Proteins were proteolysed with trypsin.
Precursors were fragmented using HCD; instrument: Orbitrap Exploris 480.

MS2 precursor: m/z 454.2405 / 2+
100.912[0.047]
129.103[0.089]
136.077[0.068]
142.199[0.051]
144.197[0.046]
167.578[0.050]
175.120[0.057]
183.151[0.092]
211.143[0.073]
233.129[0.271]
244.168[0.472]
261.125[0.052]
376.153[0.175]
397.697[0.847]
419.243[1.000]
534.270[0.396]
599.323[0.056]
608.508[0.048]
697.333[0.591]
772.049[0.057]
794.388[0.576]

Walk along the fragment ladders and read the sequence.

The precursor, m/z 454.2405 with charge state 2+, has neutral mass 906.466 Da.

y ions read from the C-terminal end; the starting point is water plus a proton (19.018):
y1 175.120: +156.102 = R
y3 419.243: +244.123 = a gap (could be F + P, or L/I + M, in either order)
y4 534.270: +115.027 = D
y5 697.333: +163.063 = Y
y6 794.388: +97.055 = P
From: last y ion; to: whole peptide (MH+); difference: 113.09 = L/I

Result: LPYD[gap 244.123]R, incomplete where a mass is shown. L = Leu or Ile.

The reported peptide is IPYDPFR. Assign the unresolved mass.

PF accounts for the 244.123 gap (calc. 244.121).
The whole peptide comes to 906.460 Da, against 906.466 measured.

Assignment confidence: 99%
Annotation: immonium Y (136.077) | y1 (175.120) | a2 (183.151) | b2 (211.143) | PY-28 internal (233.129) | PY internal (261.125) | PYD internal (376.153) | y6^2 (397.697) | y3 (419.243) | y4 (534.270) | y5 (697.333) | y6 (794.388)